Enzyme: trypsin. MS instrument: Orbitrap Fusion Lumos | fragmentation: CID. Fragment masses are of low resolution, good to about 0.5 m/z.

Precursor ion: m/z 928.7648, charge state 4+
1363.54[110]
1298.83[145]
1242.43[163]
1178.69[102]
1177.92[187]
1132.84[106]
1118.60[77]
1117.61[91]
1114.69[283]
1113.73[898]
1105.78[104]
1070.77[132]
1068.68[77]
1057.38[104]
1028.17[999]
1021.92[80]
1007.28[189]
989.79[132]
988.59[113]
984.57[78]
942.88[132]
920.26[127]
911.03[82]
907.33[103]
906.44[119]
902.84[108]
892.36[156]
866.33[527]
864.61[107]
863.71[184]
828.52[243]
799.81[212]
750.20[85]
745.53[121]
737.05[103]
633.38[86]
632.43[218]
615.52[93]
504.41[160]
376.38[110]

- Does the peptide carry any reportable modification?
  Yes; a TMT 6/10/11-plex tag on the N-terminus, a TMT 6/10/11-plex tag on K5 and a TMT 6/10/11-plex tag on K26.

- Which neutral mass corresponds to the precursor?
  The expression (m/z − 1.00728) × 4 evaluates to 3711.030 Da.

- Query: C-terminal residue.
  Residue: lysine (K).

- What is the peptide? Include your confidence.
  (+229.16)-LLQDK(+229.16)NEQAVQSAQTIQQLEDQLQQK(+229.16)
Certainty: almost certain

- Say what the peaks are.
  1113.73 (b16++), 632.43 (y3), 1177.92 (b17++), 863.71 (b11++), 504.41 (y2), 942.88 (b13++), 745.53 (y4), 988.59 (y6), 376.38 (y1), 1057.38 (b15++), 1117.61 (y7), 633.38 (y3 isotope), 750.20 (b9++), 1118.60 (y7 isotope)

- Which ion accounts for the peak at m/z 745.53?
  What appears at m/z 745.53 is y4, namely the last 4 residues (LQQK), charge 1+.